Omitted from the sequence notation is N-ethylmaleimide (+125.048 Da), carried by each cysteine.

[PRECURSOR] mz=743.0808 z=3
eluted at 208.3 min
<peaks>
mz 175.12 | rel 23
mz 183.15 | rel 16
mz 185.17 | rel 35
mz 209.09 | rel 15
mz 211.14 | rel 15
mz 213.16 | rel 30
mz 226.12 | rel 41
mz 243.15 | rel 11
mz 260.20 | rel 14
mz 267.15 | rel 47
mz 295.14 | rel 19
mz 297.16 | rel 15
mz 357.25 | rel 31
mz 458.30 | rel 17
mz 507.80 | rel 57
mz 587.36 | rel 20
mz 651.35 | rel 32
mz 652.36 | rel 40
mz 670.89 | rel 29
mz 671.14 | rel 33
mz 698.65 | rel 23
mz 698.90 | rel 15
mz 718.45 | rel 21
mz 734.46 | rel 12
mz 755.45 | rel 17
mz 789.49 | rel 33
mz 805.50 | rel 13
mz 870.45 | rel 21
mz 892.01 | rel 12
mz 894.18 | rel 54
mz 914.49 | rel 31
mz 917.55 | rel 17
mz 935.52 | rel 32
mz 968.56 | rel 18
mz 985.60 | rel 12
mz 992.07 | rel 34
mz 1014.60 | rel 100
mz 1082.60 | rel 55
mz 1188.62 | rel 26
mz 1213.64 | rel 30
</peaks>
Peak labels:
260.20,y2 +IK
357.25,y3 +P
458.30,y4 +T
718.45,y6 +FL
789.49,y7 +A
917.55,y8 +Q
1014.60,y9 +P
507.80,y9^2
213.16,b2 +IV
734.46,b7
805.50,b8 +A
968.56,b9 +Y
1082.60,b10 +N
1213.64,b11 +M
185.17,a2
183.15,int. PI-CO
211.14,int. PI
226.12,int. PQ
297.16,int. PQA
Leading candidate: IVTLGHIAYNMPQAFLTPIK (secure, 99%)
Mods: none; Mass error: -1.3 ppm; Cleavages seen: 12 of 19; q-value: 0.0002; From protein: Precocious dissociation of sisters 5, isoform A (pds5, A1Z8S6); Measured neutral mass: 2226.221 Da

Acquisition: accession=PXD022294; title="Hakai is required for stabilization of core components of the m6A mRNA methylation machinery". Sample source (organism): Drosophila melanogaster. enzyme=trypsin. Instrument: Q Exactive Plus; fragmentation: HCD.